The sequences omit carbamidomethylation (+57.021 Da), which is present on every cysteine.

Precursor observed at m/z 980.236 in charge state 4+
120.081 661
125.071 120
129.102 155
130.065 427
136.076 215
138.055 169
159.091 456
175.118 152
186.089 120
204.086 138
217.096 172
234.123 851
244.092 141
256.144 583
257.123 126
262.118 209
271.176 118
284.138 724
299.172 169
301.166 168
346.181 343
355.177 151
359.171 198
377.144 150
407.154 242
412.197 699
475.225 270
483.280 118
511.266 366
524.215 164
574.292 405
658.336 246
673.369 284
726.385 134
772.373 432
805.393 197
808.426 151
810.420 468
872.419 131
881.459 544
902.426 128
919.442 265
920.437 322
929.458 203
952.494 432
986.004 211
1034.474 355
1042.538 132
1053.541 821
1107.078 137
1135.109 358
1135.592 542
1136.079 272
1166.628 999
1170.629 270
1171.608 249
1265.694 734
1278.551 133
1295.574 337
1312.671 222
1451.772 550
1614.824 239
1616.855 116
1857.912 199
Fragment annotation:
| m/z | ion |
|---|---|
| 175.118 | y1 |
| 346.181 | y3 |
| 475.225 | y4 |
| 574.292 | y5 |
| 673.369 | y6 |
| 810.420 | y7 |
| 881.459 | y8 |
| 952.494 | y9 |
| 1053.541 | y10 |
| 1166.628 | y11 |
| 1265.694 | y12 |
| 1451.772 | y13 |
| 726.385 | y13(2+) |
| 1614.824 | y14 |
| 1857.912 | y16 |
| 929.458 | y16(2+) |
| 986.004 | y17(2+) |
| 1042.538 | y18(2+) |
| 262.118 | b2 |
| 359.171 | b3 |
| 772.373 | b6 |
| 919.442 | b7 |
| 1295.574 | b10 |
| 902.426 | b7-NH3 |
| 1278.551 | b10-NH3 |
| 234.123 | a2 |
| 244.092 | int(NE) |
| 256.144 | int(PW-CO) |
| 257.123 | int(AGGA) |
| 284.138 | int(PW) |
| 299.172 | int(GGAL) |
| 355.177 | int(PWA) |
| 377.144 | int(FDN) |
| 407.154 | int(NEY) |
| 412.197 | int(PWQ) |
| 511.266 | int(PWQV) |
| 524.215 | int(FFDN) |
| 658.336 | int(PWQVF) |
| 120.081 | immonium F |
| 136.076 | immonium Y |
| 159.091 | immonium W |
Candidate sequences:
1. NFPWQVFFDNPWAGGALINEYWVLTAAHVVEGNR, 99%
Calculated mass: 3916.9114 Da
Bond coverage: 21 of 33
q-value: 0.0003
Source protein: Complement C1s subcomponent (C1S, P09871)
Protein's organism: Homo sapiens
Order taken from the database: N1-F2, W4-V6, F8-N10, P11-A16, N19-E20, G32-N33

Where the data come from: The biological source of the sample is Homo sapiens. Conditions of this sample: material: cord blood serum; clinical group: HLA-conferred type 1 diabetes risk; time: birth. Cleavage enzyme: trypsin. How were the spectra acquired? On Q Exactive HF, using HCD.